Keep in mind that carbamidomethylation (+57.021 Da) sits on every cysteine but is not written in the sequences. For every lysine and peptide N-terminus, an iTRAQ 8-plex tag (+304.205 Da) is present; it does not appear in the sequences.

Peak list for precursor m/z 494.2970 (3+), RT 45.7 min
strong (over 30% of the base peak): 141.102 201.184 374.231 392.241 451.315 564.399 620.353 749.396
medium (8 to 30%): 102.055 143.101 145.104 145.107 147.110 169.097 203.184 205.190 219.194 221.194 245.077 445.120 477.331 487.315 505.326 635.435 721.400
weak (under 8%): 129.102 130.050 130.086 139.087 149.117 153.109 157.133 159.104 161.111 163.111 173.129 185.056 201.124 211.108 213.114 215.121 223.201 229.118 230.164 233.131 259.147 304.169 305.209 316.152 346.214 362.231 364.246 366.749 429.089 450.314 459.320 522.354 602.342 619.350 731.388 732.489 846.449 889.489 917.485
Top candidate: SLDEPALK, probability 0.99
Theoretical neutral mass: 1479.8758 Da
Precursor error: -4.5 ppm
Share of listed intensity explained: 64%
Bonds covered: 7 of 7
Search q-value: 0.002
Ions assigned: 102.055 is imm E, 141.102 is int. PA-CO, 169.097 is int. PA, 201.124 is int. LD-CO, 229.118 is int. LD, 245.077 is int. DE, 305.209 is intact tag, 364.246 is a1, 366.749 is y4++, 392.241 is b1, 451.315 is y1, 477.331 is a2, 487.315 is b2-H2O, 505.326 is b2, 564.399 is y2, 602.342 is b3-H2O, 620.353 is b3, 635.435 is y3, 721.400 is a4, 731.388 is b4-H2O, 732.489 is y4, 749.396 is b4, 846.449 is b5, 889.489 is a6, 917.485 is b6

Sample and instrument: The origin of the sample is Rattus rattus. Sample details: material: INS-1E insulinoma cells; strain: INS-1E. Cleavage enzyme: trypsin. Fragment spectra were generated by HCD and measured on LTQ Orbitrap Velos.